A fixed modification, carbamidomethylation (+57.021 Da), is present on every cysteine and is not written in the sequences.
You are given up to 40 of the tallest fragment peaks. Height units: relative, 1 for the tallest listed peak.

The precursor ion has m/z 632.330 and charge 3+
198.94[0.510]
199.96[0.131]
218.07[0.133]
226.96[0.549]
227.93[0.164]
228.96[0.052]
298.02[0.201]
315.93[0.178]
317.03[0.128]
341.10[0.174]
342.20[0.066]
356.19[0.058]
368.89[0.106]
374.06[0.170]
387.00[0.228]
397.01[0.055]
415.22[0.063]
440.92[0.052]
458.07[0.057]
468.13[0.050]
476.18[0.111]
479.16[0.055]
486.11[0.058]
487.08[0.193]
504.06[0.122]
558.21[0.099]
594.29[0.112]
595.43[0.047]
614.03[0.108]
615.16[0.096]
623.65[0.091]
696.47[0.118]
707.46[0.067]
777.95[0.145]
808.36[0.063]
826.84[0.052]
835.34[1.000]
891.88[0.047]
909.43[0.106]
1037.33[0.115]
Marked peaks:
374.06: y3 +AQR
558.21: y5 +AI
696.47: y12 2+
777.95: y13 2+ +Y
835.34: y14 2+ +N
891.88: y15 2+ +L
226.96: b2 +IL
341.10: b3 +N
504.06: b4 +Y
356.19: y3-H2O
486.11: b4-H2O
198.94: a2
476.18: a4
487.08: y4 or b4-NH3
Peptide: ILNYTNTEMKEAIAQR
Confidence: 0.90
Could also be: none
PTMs: none | Share of listed intensity explained: 57% | From protein: Uncharacterized lipoprotein YdcL (ydcL, P64452) | Species: Escherichia coli

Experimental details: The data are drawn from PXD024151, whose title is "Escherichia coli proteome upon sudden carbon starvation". Source organism: Escherichia coli. Sample details: material: cells. Digestion enzyme: trypsin. Acquired on LTQ Orbitrap Elite with CID. Low-resolution MS/MS; allow 0.5 m/z on fragment masses.